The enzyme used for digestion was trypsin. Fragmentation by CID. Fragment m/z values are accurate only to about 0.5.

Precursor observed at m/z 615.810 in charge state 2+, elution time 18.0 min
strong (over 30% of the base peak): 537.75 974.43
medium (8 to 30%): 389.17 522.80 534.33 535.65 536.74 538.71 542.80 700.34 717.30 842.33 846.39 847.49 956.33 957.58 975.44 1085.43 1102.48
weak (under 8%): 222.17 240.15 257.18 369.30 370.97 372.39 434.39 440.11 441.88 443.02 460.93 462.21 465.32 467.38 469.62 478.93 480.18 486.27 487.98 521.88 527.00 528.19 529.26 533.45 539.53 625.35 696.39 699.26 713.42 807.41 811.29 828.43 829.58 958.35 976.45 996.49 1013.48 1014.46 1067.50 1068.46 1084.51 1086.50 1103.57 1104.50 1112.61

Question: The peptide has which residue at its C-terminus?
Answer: Residue: lysine (K).

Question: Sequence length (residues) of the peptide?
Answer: Residue count: 11.

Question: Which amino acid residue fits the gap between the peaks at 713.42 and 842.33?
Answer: The observed gap, 128.91, agrees with the residue mass of glutamate (E), 129.04.

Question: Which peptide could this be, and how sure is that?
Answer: KQQEQAEGNAK
Probability: 99%

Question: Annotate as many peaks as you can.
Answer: 240.15 (b2-NH3), 257.18 (b2), 389.17 (y4), 486.27 (a4), 542.80 (b10++ or y10-H2O++), 625.35 (b5-NH3), 696.39 (b6-NH3), 699.26 (y7-H2O), 700.34 (y7-NH3), 713.42 (b6), 717.30 (y7), 828.43 (y8-H2O), 829.58 (y8-H2O 13C), 842.33 (b7), 846.39 (y8), 956.33 (y9-H2O), 974.43 (y9), 975.44 (y9 13C), 996.49 (b9-NH3), 1013.48 (b9), 1067.50 (b10-NH3), 1085.43 (y10-NH3), 1086.50 (y10-NH3 13C), 1102.48 (y10), 1103.57 (y10 13C)

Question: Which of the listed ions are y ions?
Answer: y4, y7, y8, y9 and y10.

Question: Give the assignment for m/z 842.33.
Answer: Peak at m/z 842.33, assigned b7: the first 7 residues (KQQEQAE), charge 1+.